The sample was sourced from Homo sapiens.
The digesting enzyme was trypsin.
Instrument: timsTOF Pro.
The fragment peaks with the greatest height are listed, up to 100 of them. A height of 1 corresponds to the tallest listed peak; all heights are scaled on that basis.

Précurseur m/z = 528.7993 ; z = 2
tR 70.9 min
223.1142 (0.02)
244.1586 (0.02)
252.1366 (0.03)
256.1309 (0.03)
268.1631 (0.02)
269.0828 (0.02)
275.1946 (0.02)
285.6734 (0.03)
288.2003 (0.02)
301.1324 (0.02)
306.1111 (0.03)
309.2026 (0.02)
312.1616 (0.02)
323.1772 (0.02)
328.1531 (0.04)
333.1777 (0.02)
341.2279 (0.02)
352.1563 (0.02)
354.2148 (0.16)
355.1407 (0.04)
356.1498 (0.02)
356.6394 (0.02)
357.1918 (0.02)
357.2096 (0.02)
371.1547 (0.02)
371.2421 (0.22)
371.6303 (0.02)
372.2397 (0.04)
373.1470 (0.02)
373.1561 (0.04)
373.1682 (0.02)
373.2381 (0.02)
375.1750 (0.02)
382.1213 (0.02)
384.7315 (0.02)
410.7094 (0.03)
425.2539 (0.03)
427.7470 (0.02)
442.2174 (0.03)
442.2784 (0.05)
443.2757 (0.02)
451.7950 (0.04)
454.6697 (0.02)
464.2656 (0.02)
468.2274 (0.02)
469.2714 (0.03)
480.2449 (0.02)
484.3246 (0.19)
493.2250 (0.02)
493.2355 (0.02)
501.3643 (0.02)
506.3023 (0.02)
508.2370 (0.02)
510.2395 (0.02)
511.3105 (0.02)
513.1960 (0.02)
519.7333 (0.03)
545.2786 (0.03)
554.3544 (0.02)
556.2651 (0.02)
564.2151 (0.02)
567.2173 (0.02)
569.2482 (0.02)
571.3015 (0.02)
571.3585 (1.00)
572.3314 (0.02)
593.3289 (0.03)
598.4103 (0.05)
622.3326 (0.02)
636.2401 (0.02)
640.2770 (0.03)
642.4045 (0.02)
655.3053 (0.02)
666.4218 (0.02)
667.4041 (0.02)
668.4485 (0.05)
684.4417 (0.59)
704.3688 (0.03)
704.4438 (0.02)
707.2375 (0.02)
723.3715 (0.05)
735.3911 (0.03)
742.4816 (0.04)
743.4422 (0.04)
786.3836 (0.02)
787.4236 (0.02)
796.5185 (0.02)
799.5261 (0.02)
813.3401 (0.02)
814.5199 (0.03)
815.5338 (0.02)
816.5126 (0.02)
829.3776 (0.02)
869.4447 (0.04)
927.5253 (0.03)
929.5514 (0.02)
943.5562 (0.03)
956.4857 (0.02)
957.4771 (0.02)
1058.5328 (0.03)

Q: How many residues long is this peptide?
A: 9 residues long.

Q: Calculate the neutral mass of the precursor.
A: The calculation (m/z − 1.00728) × 2 returns 1055.584 Da.

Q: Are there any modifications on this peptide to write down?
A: No, none to report.

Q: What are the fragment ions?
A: y3 +PVR at 371.2421; y4 +L at 484.3246; y5 +S at 571.3585; y6 +L at 684.4417; y8 +GW at 927.5253; y8++ at 464.2656; b3 +EGW at 373.1470; y3-NH3 at 354.2148; y6-H2O at 666.4218; y6-NH3 at 667.4041; b3-H2O at 355.1407; b4-H2O at 468.2274; int(GWL) at 357.1918

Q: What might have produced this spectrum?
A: EGWLSLPVR (0.99)